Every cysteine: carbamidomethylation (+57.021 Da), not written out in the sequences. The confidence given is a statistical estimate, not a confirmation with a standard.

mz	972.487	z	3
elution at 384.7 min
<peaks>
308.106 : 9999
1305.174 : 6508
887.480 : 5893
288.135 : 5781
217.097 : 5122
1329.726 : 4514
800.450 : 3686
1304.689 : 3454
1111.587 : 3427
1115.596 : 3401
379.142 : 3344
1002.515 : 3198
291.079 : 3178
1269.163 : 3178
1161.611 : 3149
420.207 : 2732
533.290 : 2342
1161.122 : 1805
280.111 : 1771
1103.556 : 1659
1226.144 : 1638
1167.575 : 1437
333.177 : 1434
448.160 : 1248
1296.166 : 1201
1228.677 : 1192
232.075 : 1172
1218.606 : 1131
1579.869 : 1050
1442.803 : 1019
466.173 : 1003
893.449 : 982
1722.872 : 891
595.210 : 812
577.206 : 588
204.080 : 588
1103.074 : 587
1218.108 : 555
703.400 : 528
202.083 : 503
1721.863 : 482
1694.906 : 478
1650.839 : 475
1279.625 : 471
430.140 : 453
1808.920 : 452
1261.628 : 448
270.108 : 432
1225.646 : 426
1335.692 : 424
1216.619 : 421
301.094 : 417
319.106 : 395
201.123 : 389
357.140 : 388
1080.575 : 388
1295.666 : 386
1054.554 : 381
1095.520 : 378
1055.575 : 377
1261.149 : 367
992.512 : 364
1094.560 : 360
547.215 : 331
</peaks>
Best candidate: FCASEVNSNVLDHITIIDSPGILSGEK
Probability: 99%
Mods: only the fixed ones
Formula: C126H203N33O44S
Monoisotopic mass: 2914.4382 Da
Share of listed intensity explained: 64%
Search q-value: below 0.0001
Protein match: Uncharacterized protein (TRIADDRAFT_18691, B3RLI5)
Position in protein: 134-160
Ion assignments: 201.123 -> int. LS, 202.083 -> int. NS, 204.080 -> int. CA-CO, 232.075 -> int. CA, 280.111 -> a2, 301.094 -> int. CAS-H2O, 308.106 -> b2, 319.106 -> int. CAS, 333.177 -> y3, 357.140 -> int. DSPG, 379.142 -> b3, 420.207 -> y4, 448.160 -> b4-H2O, 466.173 -> b4, 533.290 -> y5, 577.206 -> b5-H2O, 595.210 -> b5, 703.400 -> y7, 800.450 -> y8, 887.480 -> y9, 1002.515 -> y10, 1054.554 -> y20++, 1103.074 -> y21-NH3++, 1111.587 -> y21++, 1115.596 -> y11, 1161.122 -> y22++, 1216.619 -> y23-H2O++, 1225.646 -> y23++, 1228.677 -> y12, 1269.163 -> y24++, 1295.666 -> y25-H2O++, 1296.166 -> y25-NH3++, 1304.689 -> y25++, 1329.726 -> y13, 1442.803 -> y14, 1579.869 -> y15, 1694.906 -> y16

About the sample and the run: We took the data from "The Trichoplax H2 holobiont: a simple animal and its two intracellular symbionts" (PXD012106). The sample comes from Trichoplax sp. H2. Sample details: material: whole animals. The peptides result from digestion with trypsin. Instrument: Q Exactive; fragmentation: HCD.